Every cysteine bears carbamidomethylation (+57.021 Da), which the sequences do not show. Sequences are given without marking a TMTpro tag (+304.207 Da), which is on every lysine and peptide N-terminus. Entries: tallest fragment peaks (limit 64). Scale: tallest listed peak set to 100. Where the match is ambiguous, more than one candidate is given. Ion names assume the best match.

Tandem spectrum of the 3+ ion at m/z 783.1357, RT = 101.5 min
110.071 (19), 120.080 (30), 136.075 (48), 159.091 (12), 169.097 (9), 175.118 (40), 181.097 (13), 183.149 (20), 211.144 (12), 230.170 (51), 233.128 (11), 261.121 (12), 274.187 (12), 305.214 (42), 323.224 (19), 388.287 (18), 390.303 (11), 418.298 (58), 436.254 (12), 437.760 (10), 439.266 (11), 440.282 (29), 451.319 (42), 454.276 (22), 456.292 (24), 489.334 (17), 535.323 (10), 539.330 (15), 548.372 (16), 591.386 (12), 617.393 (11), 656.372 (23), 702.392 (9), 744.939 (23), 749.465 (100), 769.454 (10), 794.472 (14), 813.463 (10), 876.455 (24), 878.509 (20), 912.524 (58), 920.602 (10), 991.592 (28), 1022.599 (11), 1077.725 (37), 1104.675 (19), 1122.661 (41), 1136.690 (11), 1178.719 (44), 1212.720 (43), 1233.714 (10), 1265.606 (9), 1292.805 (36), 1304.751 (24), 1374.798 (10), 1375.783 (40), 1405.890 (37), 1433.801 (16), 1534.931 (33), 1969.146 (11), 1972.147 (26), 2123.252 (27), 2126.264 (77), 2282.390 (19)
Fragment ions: y1 +R = 175.12; y4 +PAI = 456.29; y7 +PLM(ox) = 813.46; b1 +L = 418.30; b6 = 1292.81; b7 +L = 1405.89; b8 +E = 1534.93; y4-NH3 = 439.27; y5-CH4SO = 539.33; y7-CH4SO = 749.47; y8-CH4SO = 878.51; y9-CH4SO = 991.59; y10-CH4SO = 1104.68; y11-CH4SO = 1233.71; y12-CH4SO = 1304.75; y13-CH4SO = 1433.80; a1 = 390.30; intact tag = 305.21
Putative peptide: LKEAELLEPLM(ox)PAIR, probability 90%
Elemental formula: C94[13C]14H185N21[15N]4O29S; Matched intensity: 34%; Bonds covered: 6 of 14; Source protein: Coatomer subunit beta (Copb1, Q9JIF7); Residues: 127-141; Species: Mus musculus; Neutral mass: 2346.385 Da

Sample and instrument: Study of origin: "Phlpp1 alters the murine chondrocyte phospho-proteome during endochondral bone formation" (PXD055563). Sample species: Mus musculus. Conditions of this sample: material: chondrocytes; extract: total protein (unenriched); fraction: 09. enzyme=trypsin. Instrument of acquisition: Orbitrap Fusion Lumos.